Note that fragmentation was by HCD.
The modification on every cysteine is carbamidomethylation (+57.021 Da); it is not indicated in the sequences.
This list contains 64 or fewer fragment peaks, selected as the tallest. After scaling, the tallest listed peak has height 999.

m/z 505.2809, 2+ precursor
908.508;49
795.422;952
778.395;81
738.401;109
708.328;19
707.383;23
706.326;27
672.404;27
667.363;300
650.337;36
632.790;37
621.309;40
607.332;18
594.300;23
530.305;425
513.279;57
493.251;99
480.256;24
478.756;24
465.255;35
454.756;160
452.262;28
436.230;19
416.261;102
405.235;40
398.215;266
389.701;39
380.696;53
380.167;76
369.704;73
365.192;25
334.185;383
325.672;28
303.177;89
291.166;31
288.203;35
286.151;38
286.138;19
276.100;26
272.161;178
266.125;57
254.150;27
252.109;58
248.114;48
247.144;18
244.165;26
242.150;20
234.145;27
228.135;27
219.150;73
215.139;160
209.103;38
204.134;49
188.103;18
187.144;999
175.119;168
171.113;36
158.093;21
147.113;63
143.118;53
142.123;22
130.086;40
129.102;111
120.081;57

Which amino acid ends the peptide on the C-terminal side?
The residue is arginine (R).

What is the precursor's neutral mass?
In daltons, 1008.547, from (m/z − 1.00728) × 2.

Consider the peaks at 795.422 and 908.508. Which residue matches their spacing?
With a residue mass of 113.084, leucine or isoleucine (L/I) matches the gap of 113.086.

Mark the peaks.
  175.12 y1
  303.18 y2
  416.26 y3
  530.31 y4
  667.36 y5
  334.19 y5^2+
  738.40 y6
  369.70 y6^2+
  795.42 y7
  398.22 y7^2+
  908.51 y8
  454.76 y8^2+
  215.14 b2
  272.16 b3
  480.26 b5
  594.30 b6
  707.38 b7
  158.09 y1-NH3
  286.15 y2-NH3
  513.28 y4-NH3
  650.34 y5-NH3
  325.67 y5-NH3^2+
  778.40 y7-NH3
  389.70 y7-NH3^2+
  254.15 b3-H2O
  187.14 a2
  244.17 a3
  452.26 a5
  143.12 internal LG-CO
  171.11 internal LG
  209.10 internal AH
  228.14 internal NI
  242.15 internal IQ
  252.11 internal HN
  266.13 internal GAH
  365.19 internal HNI
  380.17 internal GAHN
  436.23 internal AHNI
  493.25 internal HNIQ

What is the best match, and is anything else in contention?
TLGAHNIQR (99%)

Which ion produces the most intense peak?
It is a2 at m/z 187.144: the first 2 residues (TL), charge 1+, minus CO.